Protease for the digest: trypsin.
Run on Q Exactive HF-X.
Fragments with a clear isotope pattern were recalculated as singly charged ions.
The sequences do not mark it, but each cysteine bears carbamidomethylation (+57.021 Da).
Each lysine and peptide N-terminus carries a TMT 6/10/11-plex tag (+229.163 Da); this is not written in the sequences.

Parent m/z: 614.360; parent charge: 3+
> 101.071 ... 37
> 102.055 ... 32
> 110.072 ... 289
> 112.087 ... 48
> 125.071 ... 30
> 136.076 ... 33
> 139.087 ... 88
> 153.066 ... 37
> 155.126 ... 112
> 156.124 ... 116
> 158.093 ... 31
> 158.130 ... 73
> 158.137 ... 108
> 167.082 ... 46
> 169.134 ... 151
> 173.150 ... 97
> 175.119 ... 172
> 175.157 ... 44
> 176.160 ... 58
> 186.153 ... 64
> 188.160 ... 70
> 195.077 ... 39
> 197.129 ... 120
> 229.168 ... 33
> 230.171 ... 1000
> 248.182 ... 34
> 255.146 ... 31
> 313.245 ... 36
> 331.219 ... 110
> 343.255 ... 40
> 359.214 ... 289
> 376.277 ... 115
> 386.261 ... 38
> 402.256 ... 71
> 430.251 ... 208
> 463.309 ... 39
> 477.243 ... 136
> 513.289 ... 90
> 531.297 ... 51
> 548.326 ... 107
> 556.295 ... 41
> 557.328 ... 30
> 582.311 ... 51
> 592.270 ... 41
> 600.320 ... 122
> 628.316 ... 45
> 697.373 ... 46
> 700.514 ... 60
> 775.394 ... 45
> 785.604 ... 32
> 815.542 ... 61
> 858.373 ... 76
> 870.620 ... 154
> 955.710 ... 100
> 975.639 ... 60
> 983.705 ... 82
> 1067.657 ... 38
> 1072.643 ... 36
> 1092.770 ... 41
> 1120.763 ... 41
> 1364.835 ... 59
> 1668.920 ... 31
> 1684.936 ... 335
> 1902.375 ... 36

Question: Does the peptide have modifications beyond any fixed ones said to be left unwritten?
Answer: Nope.

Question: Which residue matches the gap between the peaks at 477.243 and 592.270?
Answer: Gap 115.027: aspartate (D), residue mass 115.027.

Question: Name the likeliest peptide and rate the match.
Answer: LKLGIHEDSTNR [0.99]

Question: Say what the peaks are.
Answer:
175.119	y1
477.243	y4
592.270	y5
858.373	y7
343.255	b1
700.514	b2
870.620	b4
983.705	b5
1120.763	b6
1364.835	b8
158.093	y1-NH3
785.604	a3
955.710	a5
1092.770	a6
102.055	imm E
110.072	imm H
112.087	imm R-NH3
230.171	cleaved tag

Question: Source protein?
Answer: Heat shock protein HSP 90-beta (HSP90AB1, P08238), residues 437 to 448.

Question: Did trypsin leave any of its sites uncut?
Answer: The missed-cleavage count is 1, with no cut after K2.

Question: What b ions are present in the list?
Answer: b1, b2, b4, b5, b6 and b8.